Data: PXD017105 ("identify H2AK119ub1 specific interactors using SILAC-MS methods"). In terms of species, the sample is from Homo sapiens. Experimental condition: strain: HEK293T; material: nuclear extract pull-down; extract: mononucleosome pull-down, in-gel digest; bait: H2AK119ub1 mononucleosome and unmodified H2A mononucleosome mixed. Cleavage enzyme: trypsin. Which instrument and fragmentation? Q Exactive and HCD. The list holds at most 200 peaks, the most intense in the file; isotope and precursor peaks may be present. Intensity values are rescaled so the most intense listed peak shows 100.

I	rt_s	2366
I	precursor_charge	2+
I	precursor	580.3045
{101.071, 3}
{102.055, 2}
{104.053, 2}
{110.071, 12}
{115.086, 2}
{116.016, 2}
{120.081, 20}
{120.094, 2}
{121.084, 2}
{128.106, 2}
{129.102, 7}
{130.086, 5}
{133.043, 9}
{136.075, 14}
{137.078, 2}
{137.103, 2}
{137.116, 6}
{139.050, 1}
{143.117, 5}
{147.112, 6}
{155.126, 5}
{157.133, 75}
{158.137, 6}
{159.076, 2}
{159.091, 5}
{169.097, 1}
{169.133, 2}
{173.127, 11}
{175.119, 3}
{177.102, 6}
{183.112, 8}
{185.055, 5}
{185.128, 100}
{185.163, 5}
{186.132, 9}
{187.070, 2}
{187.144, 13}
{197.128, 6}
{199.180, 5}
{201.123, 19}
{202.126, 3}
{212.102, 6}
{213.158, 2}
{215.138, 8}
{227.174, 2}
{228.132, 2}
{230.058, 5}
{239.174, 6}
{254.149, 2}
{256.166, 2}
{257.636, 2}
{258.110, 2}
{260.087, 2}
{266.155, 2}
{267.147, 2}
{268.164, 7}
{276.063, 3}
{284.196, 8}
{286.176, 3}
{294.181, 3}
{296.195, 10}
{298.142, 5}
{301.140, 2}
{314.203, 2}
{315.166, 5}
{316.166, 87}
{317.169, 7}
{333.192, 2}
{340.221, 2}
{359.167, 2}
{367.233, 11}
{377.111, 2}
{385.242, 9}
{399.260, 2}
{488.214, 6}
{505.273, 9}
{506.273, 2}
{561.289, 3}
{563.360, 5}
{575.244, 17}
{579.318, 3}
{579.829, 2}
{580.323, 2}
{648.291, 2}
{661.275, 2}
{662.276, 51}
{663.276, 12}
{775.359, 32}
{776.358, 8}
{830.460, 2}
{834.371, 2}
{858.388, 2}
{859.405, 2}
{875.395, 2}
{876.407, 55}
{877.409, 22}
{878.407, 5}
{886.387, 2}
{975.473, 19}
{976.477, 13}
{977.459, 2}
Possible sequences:
- ALVTLSSGDMR[+10.0083] (confident, 99%)
Chemical formula: C41[13C]6H84N10[15N]4O17S; Share of listed intensity explained: 72%; Cleavages seen: 8 of 10; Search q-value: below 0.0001; Measured neutral mass: 1158.594 Da; Stretches of unproven order: A1-L2, G8-D9
Interpreted peaks: 104.053: immonium M | 157.133: a2 | 158.137: a2 isotope | 173.127: int. VT-CO | 183.112: int. VT-H2O | 185.128: b2 | 185.163: int. LV-CO | 186.132: b2 isotope | 187.144: int. TL-CO | 197.128: int. TL-H2O | 201.123: int. VT | 202.126: int. VT isotope | 213.158: int. LV | 215.138: int. TL | 260.087: int. SGD | 284.196: b3 | 296.195: int. LVT-H2O | 314.203: int. LVT | 316.166: y2 | 317.169: y2 isotope | 367.233: b4-H2O | 385.242: b4 | 488.214: y4 | 575.244: y5 | 662.276: y6 | 663.276: y6 isotope | 775.359: y7 | 776.358: y7 isotope | 876.407: y8 | 877.409: y8 isotope | 878.407: y8 2nd isotope | 975.473: b10 | 976.477: b10 isotope